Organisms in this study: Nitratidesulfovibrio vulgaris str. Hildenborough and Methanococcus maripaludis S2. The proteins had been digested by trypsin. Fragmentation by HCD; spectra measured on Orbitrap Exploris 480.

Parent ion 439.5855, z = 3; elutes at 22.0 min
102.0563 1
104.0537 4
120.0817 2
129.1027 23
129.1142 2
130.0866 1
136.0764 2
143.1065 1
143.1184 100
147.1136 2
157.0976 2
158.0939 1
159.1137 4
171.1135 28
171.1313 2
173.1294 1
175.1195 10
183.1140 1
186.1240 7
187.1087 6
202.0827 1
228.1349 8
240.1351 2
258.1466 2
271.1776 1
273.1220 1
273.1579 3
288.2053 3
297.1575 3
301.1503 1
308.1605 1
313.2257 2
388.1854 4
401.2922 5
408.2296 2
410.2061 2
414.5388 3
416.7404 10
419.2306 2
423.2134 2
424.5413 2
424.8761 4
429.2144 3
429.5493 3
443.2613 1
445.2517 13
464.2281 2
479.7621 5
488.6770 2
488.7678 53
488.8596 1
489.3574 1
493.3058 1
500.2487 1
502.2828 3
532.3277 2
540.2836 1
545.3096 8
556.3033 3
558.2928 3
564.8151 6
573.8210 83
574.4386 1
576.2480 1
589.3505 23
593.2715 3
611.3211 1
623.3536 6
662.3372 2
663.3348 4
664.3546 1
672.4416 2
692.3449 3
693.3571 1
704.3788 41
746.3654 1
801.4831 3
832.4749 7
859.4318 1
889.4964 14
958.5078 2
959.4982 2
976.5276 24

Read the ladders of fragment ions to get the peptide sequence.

The 3+ precursor ion, m/z 439.5855, has neutral mass 1315.735 Da.

Start at 19.018 (water plus a proton) and follow the y series from the C-terminus:
y1 175.1195: +156.1017 = R
y2 288.2053: +113.0858 = L/I
y3 401.2922: +113.0869 = L/I
y4 532.3277: +131.0355 = M
y5 589.3505: +57.0228 = G
y6 704.3788: +115.0283 = D
y7 832.4749: +128.0961 = K
y8 889.4964: +57.0215 = G
y9 976.5276: +87.0312 = S
MH+ minus the last y ion: 340.21 = a gap (residues unknown)

The b ions, taken from the N-terminus, build up from a proton (1.007):
b2 171.1135: +170.1062 = a gap that could be A + V, or G + L/I
b3 228.1349: +57.0214 = G

Across the two ladders, b 228.1349 to the complement of y 976.5276: 113.09 = L/I

From these steps alone: [170.1062]GLSGKDGMLLR. Each L may be isoleucine.

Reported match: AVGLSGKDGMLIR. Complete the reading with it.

AV weighs 170.106, for the gap of 170.1062.
Total: 1315.728 Da calculated, 1315.735 Da from the precursor.

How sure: secure, 99%
Matched peaks:
ion	m/z
y1	175.1195
y2	288.2053
y3	401.2922
y4	532.3277
y5	589.3505
y6	704.3788
y7	832.4749
y7++	416.7404
y8	889.4964
y8++	445.2517
y9	976.5276
y9++	488.7678
y10++	545.3096
y11++	573.8210
y12++	623.3536
b2	171.1135
b3	228.1349
y1-NH3	158.0939
y2-NH3	271.1776
y7-NH3++	408.2296
y9-NH3	959.4982
y9-H2O++	479.7621
y11-H2O++	564.8151
a2	143.1184
int VG-CO	129.1027
int VG	157.0976
int GK	186.1240
int GLS-H2O	240.1351
int GLS	258.1466
int SGK	273.1579
int GKD	301.1503
int SGKD	388.1854
imm(M)	104.0537
imm(R)	129.1142